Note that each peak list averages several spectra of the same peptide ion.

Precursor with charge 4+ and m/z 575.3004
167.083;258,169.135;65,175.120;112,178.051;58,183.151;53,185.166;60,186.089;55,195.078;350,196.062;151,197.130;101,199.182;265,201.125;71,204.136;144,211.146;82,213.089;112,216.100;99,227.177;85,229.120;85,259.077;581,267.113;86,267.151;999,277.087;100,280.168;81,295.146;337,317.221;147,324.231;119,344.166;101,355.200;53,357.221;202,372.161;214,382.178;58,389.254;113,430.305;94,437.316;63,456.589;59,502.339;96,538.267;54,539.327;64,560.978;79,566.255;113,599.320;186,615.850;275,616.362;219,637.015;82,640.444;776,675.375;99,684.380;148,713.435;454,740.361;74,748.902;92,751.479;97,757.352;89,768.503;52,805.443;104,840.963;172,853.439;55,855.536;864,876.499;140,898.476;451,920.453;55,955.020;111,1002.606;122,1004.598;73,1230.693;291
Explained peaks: 259.077 [b2-18], 713.435 [y6], 898.476 [y15(2+)], 1230.693 [y10], 615.850 [y10(2+)], 199.182 [int LL-28], 616.362 [y10(2+) M+1], 372.161 [b3-18], 357.221 [y6(2+)], 599.320 [y15(3+)], 840.963 [y14(2+)], 684.380 [y11(2+)], 876.499 [y7], 389.254 [y3], 175.120 [y1], 213.089 [b2-64], 955.020 [y16(2+)], 805.443 [y13(2+)], 277.087 [b2], 675.375 [y11-18(2+)], 502.339 [y4], 748.902 [y12(2+)], 267.113 [int EH], 229.120 [int LD], 227.177 [int LL], 637.015 [y16(3+)], 560.978 [y14(3+)], 1004.598 [y8], 201.125 [int LD-28], 539.327 [int PNLTI], 456.589 [y11(3+)], 355.200 [int PEK]
Putative peptide: EM[Oxidation]LLDAIEHPEKYPNLTIR (confident, 99%)
Monoisotopic mass: 2297.1726 Da | Cleavages seen: 14 of 18 | From protein: PFL-like enzyme TdcE (tdcE, P42632) | Position in protein: 718-736 | Protein's organism: Escherichia coli | Order not fixed by the main ion series: E1-M2, P10-E11, P14-N15, T17-I18

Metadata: Sample source (organism): Escherichia coli. The technique used to fragment the peptides was HCD.